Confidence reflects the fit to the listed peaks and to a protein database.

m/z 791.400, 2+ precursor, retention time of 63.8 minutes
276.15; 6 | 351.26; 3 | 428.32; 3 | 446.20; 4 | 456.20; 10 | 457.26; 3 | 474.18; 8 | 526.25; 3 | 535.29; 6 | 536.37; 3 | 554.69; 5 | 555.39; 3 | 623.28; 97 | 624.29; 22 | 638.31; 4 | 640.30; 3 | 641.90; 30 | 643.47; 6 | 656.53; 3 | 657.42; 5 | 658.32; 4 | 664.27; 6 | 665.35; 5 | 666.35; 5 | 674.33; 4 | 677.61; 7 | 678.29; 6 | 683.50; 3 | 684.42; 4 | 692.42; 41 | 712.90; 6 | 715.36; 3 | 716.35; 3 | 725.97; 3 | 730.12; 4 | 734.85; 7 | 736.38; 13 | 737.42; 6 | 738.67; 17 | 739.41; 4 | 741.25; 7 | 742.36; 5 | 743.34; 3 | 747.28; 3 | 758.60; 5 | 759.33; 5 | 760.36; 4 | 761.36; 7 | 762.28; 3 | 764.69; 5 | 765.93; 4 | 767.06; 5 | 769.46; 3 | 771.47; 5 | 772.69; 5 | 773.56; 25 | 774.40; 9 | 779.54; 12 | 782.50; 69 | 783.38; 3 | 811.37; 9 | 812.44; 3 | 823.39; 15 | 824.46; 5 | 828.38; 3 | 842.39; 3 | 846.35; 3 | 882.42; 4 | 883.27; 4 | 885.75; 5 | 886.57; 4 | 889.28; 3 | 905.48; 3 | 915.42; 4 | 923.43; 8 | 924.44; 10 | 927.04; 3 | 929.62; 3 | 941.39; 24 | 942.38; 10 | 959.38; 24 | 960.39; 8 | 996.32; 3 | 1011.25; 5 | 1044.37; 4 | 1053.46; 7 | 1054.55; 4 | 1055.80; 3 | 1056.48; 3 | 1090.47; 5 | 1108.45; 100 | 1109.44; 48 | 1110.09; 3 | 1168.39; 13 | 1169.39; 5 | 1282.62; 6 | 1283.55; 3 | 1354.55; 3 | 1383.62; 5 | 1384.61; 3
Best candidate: VVTC[Propionamide]PSTSIPSYTR (90%)
Modifications: propionamide on C4; Bond coverage: 9 of 13; Neutral mass: 1580.785 Da
Explained peaks: y10 at 1108.45, y5 at 623.28, p-H2O^2 at 782.50, y10 M+1 at 1109.44, y12^2 at 692.42, y11^2 at 641.90, b9 at 959.38, b9-H2O at 941.39, y5 M+1 at 624.29, y7 at 823.39, y6 at 736.38, b9-H2O M+1 at 942.38, y8 at 924.44, b4-H2O at 456.20, b4 at 474.18, b9 M+1 at 960.39, b7-H2O at 741.25, y11 at 1282.62, y2 at 276.15, y6 M+1 at 737.42, y7 M+1 at 824.46, y12 at 1383.62, b7 at 759.33, y10-H2O at 1090.47, a4 at 446.20, b6 at 658.32, y12 M+1 at 1384.61, y11 M+1 at 1283.55, b10 at 1056.48, b8 at 846.35, b8-H2O at 828.38, b4-H2O M+1 at 457.26, b6-H2O at 640.30, y4 at 526.25

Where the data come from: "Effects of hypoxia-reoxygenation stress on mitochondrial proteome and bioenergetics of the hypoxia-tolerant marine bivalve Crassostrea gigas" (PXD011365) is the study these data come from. Species of origin: Magallana gigas. Conditions of this sample: material: gill mitochondria; extract: phosphoprotein-enriched mitochondrial proteins. The proteins were cleaved with trypsin. Fragmentation by CID. MS2 resolution: low (0.5 m/z tolerance).